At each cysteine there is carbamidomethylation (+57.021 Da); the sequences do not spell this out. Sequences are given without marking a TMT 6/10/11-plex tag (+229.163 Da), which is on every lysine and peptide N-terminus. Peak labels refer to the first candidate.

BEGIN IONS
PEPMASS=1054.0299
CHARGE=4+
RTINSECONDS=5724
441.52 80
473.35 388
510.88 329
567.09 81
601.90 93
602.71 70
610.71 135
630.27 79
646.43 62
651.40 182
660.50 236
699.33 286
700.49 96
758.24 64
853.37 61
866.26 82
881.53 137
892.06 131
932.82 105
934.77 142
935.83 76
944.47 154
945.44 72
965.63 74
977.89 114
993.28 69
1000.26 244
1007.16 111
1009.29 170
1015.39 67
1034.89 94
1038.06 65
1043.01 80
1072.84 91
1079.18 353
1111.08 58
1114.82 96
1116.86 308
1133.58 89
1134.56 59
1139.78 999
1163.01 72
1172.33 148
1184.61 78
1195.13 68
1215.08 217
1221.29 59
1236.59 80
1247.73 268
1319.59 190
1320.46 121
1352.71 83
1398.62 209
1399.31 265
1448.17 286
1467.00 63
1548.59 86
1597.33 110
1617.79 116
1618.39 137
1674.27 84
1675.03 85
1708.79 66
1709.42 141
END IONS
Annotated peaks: 1139.78: b26-98^3+; 473.35: y2; 1079.18: b24^3+; 510.88: b6^2+; 1116.86: b25^3+; 699.33: y4; 1448.17: y21^2+ or y22-98^2+; 1247.73: b28^3+; 1399.31: y20^2+; 1000.26: b15-18^2+ or b15-17^2+; 660.50: b9^2+; 1215.08: b28-98^3+; 1398.62: b10-18 or y21-98^2+; 1319.59: b9; 1009.29: b15^2+; 944.47: b14^2+; 1172.33: y17-98^2+ or b26^3+; 881.53: y6-98; 610.71: b8^2+; 892.06: b19^3+; 1320.46: b9 iso1; 1617.79: b24^2+; 977.89: b21^3+; 1007.16: b22^3+; 1597.33: y24^2+; 700.49: y4 iso1; 1114.82: y16-98^2+; 1133.58: b7; 1548.59: y24-98^2+; 1674.27: b25^2+; 866.26: y5; 567.09: b7^2+; 1236.59: y18-98^2+; 441.52: y6-98^2+; 630.27: b3; 1184.61: y9-98; 965.63: y21^3+; 1708.79: b26-98^2+; 758.24: b11^2+; 1134.56: b7 iso1; 1221.29: y17^2+
What it could be:
- REDFQDISVPVQEDELSKVEESSEIS(ph)PEPK | 99%
Chemical formula: C171[13C]12H294N40[15N]3O67P
Calculated monoisotopic mass: 4212.0971 Da
Intensity explained: 78%
Protein's organism: Homo sapiens
Neutral mass: 4212.090 Da
Order not fixed by the main ion series: R1-D3, F4-D6, Q12-E13, L16-V19, S23-E24, P27-E28, P29-K30

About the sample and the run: The material is from Homo sapiens. The study examines how short (3 h) amino acid withdrawal remodels the phosphoproteome of cytosolic and nuclear fractions of HEK293T cells. Fractionated samples from fed and starved cells were combined by TMT labelling, enriched for phosphopeptides and split into high-pH fractions. Experimental condition: strain: HEK293T; material: cells; extract: phosphopeptide enrichment (Fe-NTA); fraction: 5. Peptides were produced with trypsin as the protease. Tandem mass spectra were obtained on Orbitrap Fusion Lumos by means of CID fragmentation. Fragment m/z values are accurate only to about 0.5.